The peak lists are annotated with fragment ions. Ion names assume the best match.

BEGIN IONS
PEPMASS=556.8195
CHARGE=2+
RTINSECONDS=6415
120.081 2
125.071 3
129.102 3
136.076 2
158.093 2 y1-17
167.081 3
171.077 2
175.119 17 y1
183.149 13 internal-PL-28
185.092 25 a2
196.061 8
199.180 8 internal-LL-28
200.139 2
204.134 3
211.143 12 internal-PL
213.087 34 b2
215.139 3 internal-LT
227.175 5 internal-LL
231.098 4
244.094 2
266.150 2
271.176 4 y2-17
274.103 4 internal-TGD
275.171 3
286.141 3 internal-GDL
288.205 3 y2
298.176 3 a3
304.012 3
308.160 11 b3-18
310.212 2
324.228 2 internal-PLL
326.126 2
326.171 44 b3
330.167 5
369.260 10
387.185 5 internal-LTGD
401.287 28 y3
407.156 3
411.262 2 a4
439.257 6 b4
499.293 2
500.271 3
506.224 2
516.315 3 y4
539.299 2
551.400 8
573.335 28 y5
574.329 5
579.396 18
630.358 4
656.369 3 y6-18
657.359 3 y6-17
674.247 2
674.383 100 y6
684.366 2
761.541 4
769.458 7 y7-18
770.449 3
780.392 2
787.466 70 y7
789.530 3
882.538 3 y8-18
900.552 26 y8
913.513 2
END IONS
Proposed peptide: DPLLTGDLLR (99%)
PTMs: none; Calculated monoisotopic mass: 1111.6237 Da; Intensity explained: 79%; Backbone bonds with an ion: 8 of 9; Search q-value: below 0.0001; Neutral mass: 1111.624 Da

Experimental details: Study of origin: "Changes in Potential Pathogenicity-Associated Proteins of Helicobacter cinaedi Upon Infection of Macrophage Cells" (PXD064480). The analysed material came from Helicobacter cinaedi CCUG 18818 = ATCC BAA-847. Experimental condition: strain: ATCC BAA-847. Peptides were generated by digestion with trypsin. Measurements were performed with Q Exactive HF as the instrument.